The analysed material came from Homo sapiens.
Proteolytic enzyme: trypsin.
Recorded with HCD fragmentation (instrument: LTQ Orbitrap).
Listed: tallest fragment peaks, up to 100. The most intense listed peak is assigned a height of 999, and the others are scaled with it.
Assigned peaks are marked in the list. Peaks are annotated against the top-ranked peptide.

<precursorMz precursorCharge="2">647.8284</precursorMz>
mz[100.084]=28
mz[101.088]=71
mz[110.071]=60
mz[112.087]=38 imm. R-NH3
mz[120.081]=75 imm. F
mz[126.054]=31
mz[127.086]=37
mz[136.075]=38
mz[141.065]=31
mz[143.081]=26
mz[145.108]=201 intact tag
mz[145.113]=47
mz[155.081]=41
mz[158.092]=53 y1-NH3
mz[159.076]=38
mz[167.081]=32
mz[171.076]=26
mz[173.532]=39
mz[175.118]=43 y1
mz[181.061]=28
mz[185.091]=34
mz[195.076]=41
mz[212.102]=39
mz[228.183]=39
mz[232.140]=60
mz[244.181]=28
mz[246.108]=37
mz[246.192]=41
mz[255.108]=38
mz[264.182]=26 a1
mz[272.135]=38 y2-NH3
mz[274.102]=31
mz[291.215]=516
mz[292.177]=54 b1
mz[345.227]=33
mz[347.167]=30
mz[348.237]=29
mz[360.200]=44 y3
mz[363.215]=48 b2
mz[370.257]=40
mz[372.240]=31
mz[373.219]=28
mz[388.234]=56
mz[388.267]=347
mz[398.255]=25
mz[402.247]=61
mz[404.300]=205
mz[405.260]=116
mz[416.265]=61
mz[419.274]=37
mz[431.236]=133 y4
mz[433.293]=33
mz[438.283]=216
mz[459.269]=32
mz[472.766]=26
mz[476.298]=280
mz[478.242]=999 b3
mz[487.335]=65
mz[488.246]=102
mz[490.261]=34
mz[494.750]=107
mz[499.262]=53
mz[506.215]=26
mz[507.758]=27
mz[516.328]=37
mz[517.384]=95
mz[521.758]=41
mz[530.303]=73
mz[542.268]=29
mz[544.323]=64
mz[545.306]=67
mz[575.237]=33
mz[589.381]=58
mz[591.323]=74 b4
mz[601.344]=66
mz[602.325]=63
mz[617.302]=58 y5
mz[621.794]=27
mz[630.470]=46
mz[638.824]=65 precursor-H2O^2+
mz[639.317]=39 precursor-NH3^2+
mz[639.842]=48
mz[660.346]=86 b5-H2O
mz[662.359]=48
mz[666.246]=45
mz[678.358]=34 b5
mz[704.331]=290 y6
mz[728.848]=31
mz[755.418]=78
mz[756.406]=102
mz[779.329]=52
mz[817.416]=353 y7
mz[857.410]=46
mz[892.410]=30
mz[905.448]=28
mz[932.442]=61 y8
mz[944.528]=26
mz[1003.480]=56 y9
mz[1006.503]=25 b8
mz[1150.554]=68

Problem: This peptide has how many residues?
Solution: Its length is 10 residues.

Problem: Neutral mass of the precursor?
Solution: 1293.642 Da; that is (m/z − 1.00728) times 2.

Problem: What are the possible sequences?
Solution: (+144.10)-FADLSE(+57.02)AANR (90%)